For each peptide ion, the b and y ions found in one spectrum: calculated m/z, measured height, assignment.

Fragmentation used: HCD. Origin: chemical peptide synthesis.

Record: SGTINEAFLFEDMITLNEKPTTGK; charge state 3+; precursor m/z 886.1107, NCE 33
<pre>
147.113=15 y1
204.134=14 y2
246.108=57 b3
503.282=100 y5
631.377=26 y6
724.377=12 y13^2
760.420=12 y7
862.432=47 y15^2
874.463=44 y8
918.974=17 y16^2
987.547=39 y9
1028.027=22 y18^2
1088.595=80 y10
1149.570=20 y20^2
1201.679=37 y11
1332.719=24 y12
1447.746=22 y13
1576.789=25 y14
1723.857=16 y15
</pre>

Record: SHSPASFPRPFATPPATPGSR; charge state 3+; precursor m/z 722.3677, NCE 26
<pre>
175.119=2 y1
225.098=74 b2
284.130=2 b6^2
312.130=43 b3
391.711=10 y8^2
685.363=3 y7
692.344=2 b13^2
726.391=5 y14^2
782.416=5 y8
843.442=5 y16^2
878.960=3 y17^2
927.487=100 y18^2
971.003=73 y19^2
</pre>

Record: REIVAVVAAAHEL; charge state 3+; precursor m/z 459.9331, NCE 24
<pre>
132.102=20 y1
249.655=1 b4^2
270.642=1 y5^2
285.174=6 b5^2
286.151=1 b2
306.161=9 y6^2
334.708=14 b6^2
355.695=13 y7^2
384.242=15 b7^2
398.203=12 y3
399.235=4 b3
405.229=1 y8^2
419.761=6 b8^2
455.279=1 b9^2
469.241=18 y4
498.303=10 b4
540.278=41 y5
559.327=6 b11^2
569.341=76 b5
611.315=81 y6
668.409=100 b6
710.383=30 y7
767.477=18 b7
809.452=3 y8
838.515=2 b8
880.489=1 y9
</pre>

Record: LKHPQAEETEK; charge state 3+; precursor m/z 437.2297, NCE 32
<pre>
138.581=11 y2^2
147.113=71 y1
377.203=22 y3
379.245=31 b3
466.222=81 y8^2
506.246=23 y4
534.751=46 y9^2
598.799=46 y10^2
635.288=31 y5
706.325=79 y6
931.437=100 y8
</pre>

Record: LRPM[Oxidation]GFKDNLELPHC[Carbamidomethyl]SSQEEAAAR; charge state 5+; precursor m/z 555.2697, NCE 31
<pre>
175.119=19 y1
194.619=5 y4^2
246.156=20 y2
270.192=12 b2
317.193=56 y3
388.230=100 y4
481.250=7 b8^2
517.273=54 y5
538.271=16 b9^2
555.624=17 b14^3
594.813=13 b10^2
608.968=16 b15^3
637.978=13 b16^3
646.315=23 y6
659.335=23 b11^2
666.989=28 b17^3
709.675=14 b18^3
715.877=13 b12^2
718.370=8 b6
752.689=14 b19^3
753.687=6 y20^3
774.374=3 y7
832.932=9 b14^2
956.464=3 b16^2
999.980=3 b17^2
</pre>

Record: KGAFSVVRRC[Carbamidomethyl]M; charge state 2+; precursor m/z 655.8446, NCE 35
<pre>
150.058=1 y1
186.124=3 b2
257.161=5 b3
310.089=2 y2
404.229=3 b4
410.718=1 y6^2
454.234=1 y7^2
466.190=3 y3
491.261=2 b5
501.304=7 b9^2
527.768=2 y8^2
563.286=3 y9^2
581.319=4 b10^2
590.330=100 b6
591.797=4 y10^2
689.398=2 b7
721.360=1 y5
845.499=1 b8
907.460=1 y7
1054.528=1 y8
1182.587=2 y10
</pre>

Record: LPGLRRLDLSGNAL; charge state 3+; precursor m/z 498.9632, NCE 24
<pre>
132.102=23 y1
203.139=6 y2
211.144=1 b2
268.166=1 b3
317.182=1 y3
347.230=1 b6^2
461.285=2 b8^2
517.827=1 b9^2
561.343=1 b10^2
589.854=7 b11^2
642.873=1 y12^2
646.875=65 b12^2
682.394=100 b13^2
691.399=3 y13^2
</pre>

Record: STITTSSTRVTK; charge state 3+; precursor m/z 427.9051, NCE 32
<pre>
147.113=26 y1
189.087=38 b2
248.160=9 y2
252.169=1 y4^2
302.171=1 b3
346.208=4 y6^2
347.229=2 y3
389.725=20 y7^2
403.219=1 b4
440.248=42 y8^2
468.243=1 b9^2
490.772=47 y9^2
503.330=4 y4
547.314=8 y10^2
597.838=1 y11^2
604.378=15 y5
691.410=39 y6
778.442=100 y7
879.489=53 y8
980.537=28 y9
</pre>

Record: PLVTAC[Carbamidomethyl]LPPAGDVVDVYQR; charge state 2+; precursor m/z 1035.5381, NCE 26
<pre>
175.119=2 y1
211.144=6 b2
303.178=2 y2
310.213=7 b3
411.260=5 b4
466.241=6 y3
482.297=8 b5
565.309=4 y4
642.328=15 b6
658.336=8 y12^2
680.336=4 y5
714.878=1 y13^2
755.412=40 b7
779.405=1 y6
852.465=3 b8
878.473=3 y7
880.935=2 y16^2
930.470=2 y17^2
993.500=1 y8
1020.555=3 b10
1050.521=4 y9
1121.559=1 y10
1192.603=1 b12
1218.611=7 y11
1291.672=1 b13
1315.664=100 y12
1390.740=1 b14
1428.748=8 y13
1505.767=1 b15
1588.779=6 y14
1604.835=1 b16
1659.816=1 y15
1760.864=1 y16
</pre>

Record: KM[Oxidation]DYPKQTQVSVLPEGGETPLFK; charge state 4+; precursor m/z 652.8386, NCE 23
<pre>
147.113=4 y1
294.181=1 y2
424.729=1 y8^2
441.552=1 b11^3
504.318=1 y4
512.269=1 b13^3
537.777=25 y10^2
554.228=2 b4
594.319=4 y11^2
605.366=2 y5
618.308=2 b10^2
643.853=2 y12^2
653.358=100 y18^3
661.824=3 b11^2
702.346=4 b19^3
711.358=12 b12^2
734.408=1 y6
767.900=19 b13^2
791.430=2 y7
821.414=1 b22^3
848.451=7 y8
880.948=1 b15^2
977.494=2 y9
1074.547=5 y10
</pre>

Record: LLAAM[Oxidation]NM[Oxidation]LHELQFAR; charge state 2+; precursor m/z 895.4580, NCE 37
<pre>
175.119=28 y1
227.175=61 b2
246.156=13 y2
298.213=38 b3
369.250=10 b4
393.224=21 y3
450.738=21 y7^2
521.283=21 y4
634.367=48 y5
637.819=5 y10^2
711.337=3 y11^2
763.410=52 y6
900.469=100 y7
1013.553=56 y8
1274.631=11 y10
</pre>

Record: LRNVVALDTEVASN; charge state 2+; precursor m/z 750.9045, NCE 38
<pre>
133.061=75 y1
220.093=62 y2
270.192=5 b2
291.130=12 y3
383.750=5 b7^2
384.235=7 b3
390.198=2 y4
441.264=6 b8^2
483.304=14 b4
491.788=15 b9^2
556.309=2 b10^2
582.372=36 b5
641.362=1 b12^2
653.409=48 b6
766.493=33 b7
881.520=66 b8
982.568=15 b9
1111.611=100 b10
1210.679=14 b11
1281.716=10 b12
1368.748=1 b13
</pre>

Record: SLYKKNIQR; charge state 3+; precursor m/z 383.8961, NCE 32
<pre>
175.119=21 y1
201.123=7 b2
303.178=14 y2
329.703=5 y5^2
393.751=29 y6^2
416.262=15 y3
475.283=28 y7^2
530.305=51 y4
531.825=3 y8^2
658.399=100 y5
786.494=13 y6
949.558=1 y7
</pre>